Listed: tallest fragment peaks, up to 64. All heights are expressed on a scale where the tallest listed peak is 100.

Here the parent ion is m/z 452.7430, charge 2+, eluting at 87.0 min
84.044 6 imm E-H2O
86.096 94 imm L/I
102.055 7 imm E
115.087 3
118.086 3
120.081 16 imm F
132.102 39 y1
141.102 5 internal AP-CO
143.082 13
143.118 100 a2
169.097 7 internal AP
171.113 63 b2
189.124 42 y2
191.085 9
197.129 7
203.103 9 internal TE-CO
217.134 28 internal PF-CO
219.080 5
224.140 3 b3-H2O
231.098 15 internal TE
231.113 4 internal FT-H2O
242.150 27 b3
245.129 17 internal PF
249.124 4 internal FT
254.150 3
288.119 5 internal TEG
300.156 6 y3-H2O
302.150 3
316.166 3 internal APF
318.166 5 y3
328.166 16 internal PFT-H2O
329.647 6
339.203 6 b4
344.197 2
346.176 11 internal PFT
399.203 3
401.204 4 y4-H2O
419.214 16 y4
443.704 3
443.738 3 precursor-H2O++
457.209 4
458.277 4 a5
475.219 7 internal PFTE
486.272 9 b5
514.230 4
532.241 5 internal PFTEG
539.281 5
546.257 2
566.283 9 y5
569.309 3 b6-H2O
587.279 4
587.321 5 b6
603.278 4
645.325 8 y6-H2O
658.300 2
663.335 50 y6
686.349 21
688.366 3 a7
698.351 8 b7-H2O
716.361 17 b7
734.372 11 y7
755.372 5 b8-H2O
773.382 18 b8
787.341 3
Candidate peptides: {"GLAPFTEGI": "99%"}
Chemical formula: C42H65N9O13
Mass error: +1.4 ppm
Bond coverage: 7 of 8
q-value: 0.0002
From protein: Apolipoprotein L2 (APOL2, Q9BQE5)
Location: 136-144

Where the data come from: Sample origin: Homo sapiens. Sample conditions: run type: fraction series; strain: SK-N-MC expressing HLA-A*02:01; material: cells; health: Ewing sarcoma; treatment: interferon gamma; dose: 100 IU/mL; time: 24 h; extract: HLA class I peptides (bb7.2 immunoprecipitation); fraction: 5. Protease: none. Acquisition: HCD on Orbitrap Fusion.